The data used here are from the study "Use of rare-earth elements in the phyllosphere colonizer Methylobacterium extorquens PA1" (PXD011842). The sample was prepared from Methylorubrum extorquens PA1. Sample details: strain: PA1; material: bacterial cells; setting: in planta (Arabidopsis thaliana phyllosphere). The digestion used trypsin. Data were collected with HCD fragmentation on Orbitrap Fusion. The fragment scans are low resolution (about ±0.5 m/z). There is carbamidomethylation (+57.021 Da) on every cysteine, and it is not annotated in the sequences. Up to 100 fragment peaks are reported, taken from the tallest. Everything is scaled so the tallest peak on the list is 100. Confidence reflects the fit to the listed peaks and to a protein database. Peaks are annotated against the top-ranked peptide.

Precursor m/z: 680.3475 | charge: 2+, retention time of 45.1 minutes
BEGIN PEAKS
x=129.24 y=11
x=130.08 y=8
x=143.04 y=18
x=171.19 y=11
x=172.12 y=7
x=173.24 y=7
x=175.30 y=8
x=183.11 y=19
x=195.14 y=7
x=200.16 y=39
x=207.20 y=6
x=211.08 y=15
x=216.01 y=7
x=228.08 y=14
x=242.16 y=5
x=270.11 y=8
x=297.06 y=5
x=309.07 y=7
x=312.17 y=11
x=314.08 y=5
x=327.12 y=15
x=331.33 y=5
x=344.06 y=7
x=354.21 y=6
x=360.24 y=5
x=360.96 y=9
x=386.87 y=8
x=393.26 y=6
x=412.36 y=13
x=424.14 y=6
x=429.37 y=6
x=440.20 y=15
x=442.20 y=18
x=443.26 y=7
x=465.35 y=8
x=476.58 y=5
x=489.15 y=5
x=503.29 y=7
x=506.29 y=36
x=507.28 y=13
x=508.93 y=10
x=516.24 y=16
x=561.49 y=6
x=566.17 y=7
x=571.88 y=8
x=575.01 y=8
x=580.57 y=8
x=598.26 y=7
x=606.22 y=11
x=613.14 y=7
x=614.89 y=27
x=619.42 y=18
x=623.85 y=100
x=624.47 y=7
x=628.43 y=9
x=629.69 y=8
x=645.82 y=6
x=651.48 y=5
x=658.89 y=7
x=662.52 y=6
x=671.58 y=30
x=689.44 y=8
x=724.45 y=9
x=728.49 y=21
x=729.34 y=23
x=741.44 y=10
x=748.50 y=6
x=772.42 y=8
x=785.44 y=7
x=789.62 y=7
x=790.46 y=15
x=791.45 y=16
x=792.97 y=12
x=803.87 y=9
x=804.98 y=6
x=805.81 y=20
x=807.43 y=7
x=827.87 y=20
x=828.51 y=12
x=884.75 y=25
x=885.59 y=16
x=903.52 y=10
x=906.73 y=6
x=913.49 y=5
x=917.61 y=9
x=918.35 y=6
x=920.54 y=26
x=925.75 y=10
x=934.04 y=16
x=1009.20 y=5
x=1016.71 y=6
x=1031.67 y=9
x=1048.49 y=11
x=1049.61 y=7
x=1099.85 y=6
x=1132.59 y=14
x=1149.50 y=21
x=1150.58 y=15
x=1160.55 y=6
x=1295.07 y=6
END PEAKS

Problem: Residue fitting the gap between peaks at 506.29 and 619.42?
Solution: That is a gap of 113.13, so it matches leucine or isoleucine (L/I) (residue mass 113.08).

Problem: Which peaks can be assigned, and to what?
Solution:
mz,ion
175.30,y1 +R
506.29,y4 +PAY
619.42,y5 +I
748.50,y6 +E
920.54,y8 +DG
1048.49,y9 +Q
1149.50,y10 +T
623.85,y11^2 +P
211.08,b2 +IP
312.17,b3 +T
440.20,b4 +Q
741.44,b7 +DGE
903.52,y8-NH3
1132.59,y10-NH3
724.45,b7-NH3
183.11,a2
412.36,a4
671.58,prec-H2O^2
507.28,y4 13C
1049.61,y9 13C
1150.58,y10 13C

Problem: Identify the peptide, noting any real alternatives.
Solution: IPTQDGEIPAYR - 99%

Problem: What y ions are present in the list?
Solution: y1, y4, y5, y6, y8, y9, y10 and y11.

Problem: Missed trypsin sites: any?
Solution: None present.

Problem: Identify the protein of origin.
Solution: Putative carboxymethylenebutenolidase (Dienelactone hydrolase) (Tat pathway signal) (TK0001_4172, A0A2N9ATV4), residues 58 to 69 (not unique: other genes encoding it, 1).